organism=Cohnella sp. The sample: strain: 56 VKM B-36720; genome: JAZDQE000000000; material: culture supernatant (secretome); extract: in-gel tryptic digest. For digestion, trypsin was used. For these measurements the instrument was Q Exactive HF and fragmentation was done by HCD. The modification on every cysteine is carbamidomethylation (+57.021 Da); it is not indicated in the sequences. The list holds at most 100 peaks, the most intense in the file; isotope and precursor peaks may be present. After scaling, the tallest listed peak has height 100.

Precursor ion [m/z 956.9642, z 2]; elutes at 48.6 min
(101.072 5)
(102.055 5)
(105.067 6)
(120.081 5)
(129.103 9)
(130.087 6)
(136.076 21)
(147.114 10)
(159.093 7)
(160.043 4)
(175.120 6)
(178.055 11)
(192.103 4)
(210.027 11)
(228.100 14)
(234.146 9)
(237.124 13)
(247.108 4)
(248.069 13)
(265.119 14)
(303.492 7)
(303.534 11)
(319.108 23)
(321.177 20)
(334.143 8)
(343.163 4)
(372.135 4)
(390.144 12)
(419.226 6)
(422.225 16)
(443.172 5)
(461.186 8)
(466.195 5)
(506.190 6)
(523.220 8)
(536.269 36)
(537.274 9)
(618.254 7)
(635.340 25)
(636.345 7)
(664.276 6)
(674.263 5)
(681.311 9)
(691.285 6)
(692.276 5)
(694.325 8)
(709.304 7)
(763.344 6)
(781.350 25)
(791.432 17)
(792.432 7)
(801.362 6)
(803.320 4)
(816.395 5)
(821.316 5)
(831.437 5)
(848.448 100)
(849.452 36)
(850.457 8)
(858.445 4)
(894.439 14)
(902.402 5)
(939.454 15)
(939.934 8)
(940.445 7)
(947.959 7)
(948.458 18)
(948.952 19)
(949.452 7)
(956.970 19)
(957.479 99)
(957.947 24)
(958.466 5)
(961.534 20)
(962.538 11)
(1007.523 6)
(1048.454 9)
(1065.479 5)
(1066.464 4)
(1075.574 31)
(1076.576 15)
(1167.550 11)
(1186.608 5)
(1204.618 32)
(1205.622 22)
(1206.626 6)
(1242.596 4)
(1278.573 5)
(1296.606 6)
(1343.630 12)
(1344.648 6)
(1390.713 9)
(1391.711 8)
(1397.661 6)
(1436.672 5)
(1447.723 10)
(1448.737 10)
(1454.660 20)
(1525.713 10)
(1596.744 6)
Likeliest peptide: YTSNGWENIGGVVNTSSK
Estimated confidence: 99%
Monoisotopic mass: 1911.8963 Da
Precursor error: +9.2 ppm
Bond coverage: 14 of 17
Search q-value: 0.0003
Observed mass: 1911.914 Da
Interpreted peaks:
848.448	y9
849.452	y9 M+1
536.269	y5
1204.618	y12
1075.574	y11
635.340	y6
1205.622	y12 M+1
136.076	immonium Y
961.534	y10
321.177	y3
948.952	parent-NH3^2 M+1
948.458	parent-NH3^2
791.432	y8
422.225	y4
1076.576	y11 M+1
265.119	b2
237.124	a2
962.538	y10 M+1
1447.723	y14
1448.737	y14 M+1
147.114	y1
1048.454	b9-NH3
1390.713	y13
234.146	y2
129.103	y1-H2O
537.274	y5 M+1
523.220	b5
850.457	y9 M+2
1391.711	y13 M+1
334.143	b3-H2O
949.452	parent-NH3^2 M+2
636.345	y6 M+1
947.959	parent-H2O^2
792.432	y8 M+1
159.093	immonium W
709.304	b6
1206.626	y12 M+2
691.285	b6-H2O
506.190	b5-NH3
130.087	y1-NH3
816.395	y16-NH3^2
102.055	immonium E
466.195	b4
692.276	b6-NH3
821.316	b7-NH3
1065.479	b9
831.437	y9-NH3
1186.608	y12-H2O
1278.573	b12
247.108	b2-H2O